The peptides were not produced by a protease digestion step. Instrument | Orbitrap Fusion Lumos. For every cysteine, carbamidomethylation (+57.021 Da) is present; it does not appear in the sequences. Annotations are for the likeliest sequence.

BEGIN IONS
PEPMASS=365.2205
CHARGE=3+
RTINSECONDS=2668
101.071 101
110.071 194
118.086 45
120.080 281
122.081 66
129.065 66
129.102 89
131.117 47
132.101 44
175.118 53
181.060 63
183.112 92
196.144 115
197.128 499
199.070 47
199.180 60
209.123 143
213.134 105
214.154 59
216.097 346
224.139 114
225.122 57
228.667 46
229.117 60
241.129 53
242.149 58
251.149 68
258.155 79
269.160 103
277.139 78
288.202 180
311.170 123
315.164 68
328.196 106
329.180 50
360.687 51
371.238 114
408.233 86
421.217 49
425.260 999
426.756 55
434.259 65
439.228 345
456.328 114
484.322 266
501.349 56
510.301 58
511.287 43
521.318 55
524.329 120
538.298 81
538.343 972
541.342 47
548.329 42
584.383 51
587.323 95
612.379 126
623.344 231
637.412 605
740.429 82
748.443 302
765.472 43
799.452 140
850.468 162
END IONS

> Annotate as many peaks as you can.
m/z 132.101: y1+ +L
m/z 288.202: y2+ +R
m/z 425.260: y3+ +H
m/z 213.134: y3++
m/z 538.343: y4+ +L
m/z 637.412: y5+ +V
m/z 765.472: y6+ +Q
m/z 426.756: y7++ +S
m/z 242.149: b2+ +QL
m/z 329.180: b3+ +S
m/z 408.233: y3-NH3+
m/z 521.318: y4-NH3+
m/z 748.443: y6-NH3+
m/z 224.139: b2-H2O+
m/z 225.122: b2-NH3+
m/z 311.170: b3-H2O+
m/z 439.228: b4-H2O+
m/z 538.298: b5-H2O+
m/z 101.071: a1+
m/z 214.154: a2+
m/z 216.097: int SQ
m/z 251.149: int LH
m/z 315.164: int SQV
m/z 110.071: Imm-H

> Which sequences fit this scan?
QLSQVLHRL (99%)